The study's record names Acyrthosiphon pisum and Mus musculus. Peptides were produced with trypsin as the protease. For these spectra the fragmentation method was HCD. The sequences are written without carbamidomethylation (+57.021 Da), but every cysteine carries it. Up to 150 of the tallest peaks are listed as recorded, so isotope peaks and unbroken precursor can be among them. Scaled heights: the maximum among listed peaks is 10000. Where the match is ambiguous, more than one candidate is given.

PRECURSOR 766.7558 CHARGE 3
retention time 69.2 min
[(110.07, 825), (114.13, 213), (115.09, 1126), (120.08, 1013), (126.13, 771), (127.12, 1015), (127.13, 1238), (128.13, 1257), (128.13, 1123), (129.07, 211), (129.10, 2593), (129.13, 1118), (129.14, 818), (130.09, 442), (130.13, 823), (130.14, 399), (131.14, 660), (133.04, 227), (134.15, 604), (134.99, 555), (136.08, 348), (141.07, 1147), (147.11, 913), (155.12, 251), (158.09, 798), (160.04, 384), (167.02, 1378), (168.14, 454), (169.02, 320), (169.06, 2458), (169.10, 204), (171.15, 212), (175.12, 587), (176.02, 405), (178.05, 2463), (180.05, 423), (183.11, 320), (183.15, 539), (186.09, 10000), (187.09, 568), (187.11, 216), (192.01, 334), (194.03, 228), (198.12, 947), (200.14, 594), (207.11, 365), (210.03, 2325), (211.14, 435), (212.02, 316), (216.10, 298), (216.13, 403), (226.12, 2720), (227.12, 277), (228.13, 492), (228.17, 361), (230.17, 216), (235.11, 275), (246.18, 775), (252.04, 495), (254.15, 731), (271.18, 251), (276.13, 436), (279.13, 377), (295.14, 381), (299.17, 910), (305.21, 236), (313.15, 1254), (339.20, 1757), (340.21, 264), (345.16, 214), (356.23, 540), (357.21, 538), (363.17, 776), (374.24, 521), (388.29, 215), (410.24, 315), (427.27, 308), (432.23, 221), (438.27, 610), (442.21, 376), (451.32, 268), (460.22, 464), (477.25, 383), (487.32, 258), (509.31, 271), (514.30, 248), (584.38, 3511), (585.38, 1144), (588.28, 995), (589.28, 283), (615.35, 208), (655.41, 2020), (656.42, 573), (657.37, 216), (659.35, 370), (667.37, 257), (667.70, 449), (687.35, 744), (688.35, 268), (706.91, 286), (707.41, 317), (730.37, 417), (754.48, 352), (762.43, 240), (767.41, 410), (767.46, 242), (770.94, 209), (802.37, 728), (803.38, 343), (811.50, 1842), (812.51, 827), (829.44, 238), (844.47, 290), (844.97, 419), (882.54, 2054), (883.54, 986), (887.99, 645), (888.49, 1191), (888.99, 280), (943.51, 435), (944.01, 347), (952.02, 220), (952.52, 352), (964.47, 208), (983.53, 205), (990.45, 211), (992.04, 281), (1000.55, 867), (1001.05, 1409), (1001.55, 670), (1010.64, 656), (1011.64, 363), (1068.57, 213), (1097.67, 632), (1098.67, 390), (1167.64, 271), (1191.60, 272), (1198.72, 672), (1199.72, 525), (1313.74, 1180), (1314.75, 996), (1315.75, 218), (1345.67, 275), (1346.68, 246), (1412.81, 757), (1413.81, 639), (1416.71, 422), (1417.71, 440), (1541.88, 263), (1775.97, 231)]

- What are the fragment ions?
  147.11 (y1+), 246.18 (y2+), 374.24 (y3+), 487.32 (y4+), 584.38 (y5+), 655.41 (y6+), 754.48 (y7+), 811.50 (y8+), 882.54 (y9+), 1010.64 (y10+), 1097.67 (y11+), 1198.72 (y12+), 1313.74 (y13+), 657.37 (y13++), 1412.81 (y14+), 706.91 (y14++), 770.94 (y15++), 844.47 (y16++), 887.99 (y17++), 952.02 (y18++), 1000.55 (y19++), 667.37 (y19+++), 186.09 (b2+), 299.17 (b3+), 1416.71 (b13+), 129.10 (y1-H2O+), 130.09 (y1-NH3+), 228.17 (y2-H2O+), 356.23 (y3-H2O+), 357.21 (y3-NH3+), 943.51 (y18-NH3++), 992.04 (y19-NH3++), 169.06 (b2-NH3+), 158.09 (a2+), 271.18 (a3+), 129.07 (int. AG), 169.10 (int. AP), 183.15 (int. LP-CO), 198.12 (int. PQ-CO), 200.14 (int. KA), 207.11 (int. SF-CO), 211.14 (int. LP), 216.10 (int. QS), 216.13 (int. SK), 226.12 (int. PQ), 228.13 (int. NL), 235.11 (int. SF), 276.13 (int. FQ), 295.14 (int. PQS-H2O), 313.15 (int. PQS), 339.20 (int. LPQ), 345.16 (int. QSF-H2O), 363.17 (int. QSF), 410.24 (int. APLQ), 438.27 (int. PLQV), 460.22 (int. PQSF), 588.28 (int. PQSFQ), 687.35 (int. PQSFQV), 120.08 (immonium F), 187.09 (b2+ 13C), 227.12 (int. PQ 13C), 340.21 (int. LPQ 13C), 585.38 (y5+ 13C), 589.28 (int. PQSFQ 13C), 656.42 (y6+ 13C), 667.70 (y19+++ 13C), 688.35 (int. PQSFQV 13C), 707.41 (y14++ 13C), 812.51 (y8+ 13C), 844.97 (y16++ 13C), 883.54 (y9+ 13C), 888.49 (y17++ 13C), 888.99 (y17++ 13C2), 944.01 (y18-NH3++ 13C), 952.52 (y18++ 13C), 1001.05 (y19++ 13C), 1001.55 (y19++ 13C2), 1011.64 (y10+ 13C), 1098.67 (y11+ 13C), 1199.72 (y12+ 13C), 1314.75 (y13+ 13C), 1315.75 (y13+ 13C2), 1413.81 (y14+ 13C), 1417.71 (b13+ 13C)

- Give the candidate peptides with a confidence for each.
  ANLPQSFQVDTSKAGVAPLQVK
Match confidence: 99%